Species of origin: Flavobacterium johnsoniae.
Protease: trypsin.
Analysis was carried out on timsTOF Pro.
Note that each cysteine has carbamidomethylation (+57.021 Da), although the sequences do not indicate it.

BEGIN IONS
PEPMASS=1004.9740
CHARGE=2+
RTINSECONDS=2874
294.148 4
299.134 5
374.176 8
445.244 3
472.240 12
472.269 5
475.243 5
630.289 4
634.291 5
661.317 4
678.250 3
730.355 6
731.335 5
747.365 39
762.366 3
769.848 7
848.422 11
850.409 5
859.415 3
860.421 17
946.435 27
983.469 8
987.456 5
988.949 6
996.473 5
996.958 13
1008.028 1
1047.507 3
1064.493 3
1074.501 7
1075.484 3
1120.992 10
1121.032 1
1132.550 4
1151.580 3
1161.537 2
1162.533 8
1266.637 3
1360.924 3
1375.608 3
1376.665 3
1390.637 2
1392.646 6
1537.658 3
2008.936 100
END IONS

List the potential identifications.
SGDIVFQTSQSPQCEAVR (confidence 0.99)

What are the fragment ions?
y5 634.291, y6 +Q 762.366, y7 +P 859.415, y8 +S 946.435, y9 +Q 1074.501, y10 +S 1161.537, y12 +QT 1390.637, b5 472.240, b7 +FQ 747.365, b8 +T 848.422, b7-NH3 730.355, precursor-NH3^2+ 996.473, precursor 2008.936

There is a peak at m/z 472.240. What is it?
The m/z 472.240 peak is b5, meaning the first 5 residues (SGDIV), charge 1+.

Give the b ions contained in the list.
b5, b7 and b8.

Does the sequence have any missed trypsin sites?
It has none.

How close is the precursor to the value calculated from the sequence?
The calculated m/z comes out at 1004.9733, for an error of +0.7 ppm.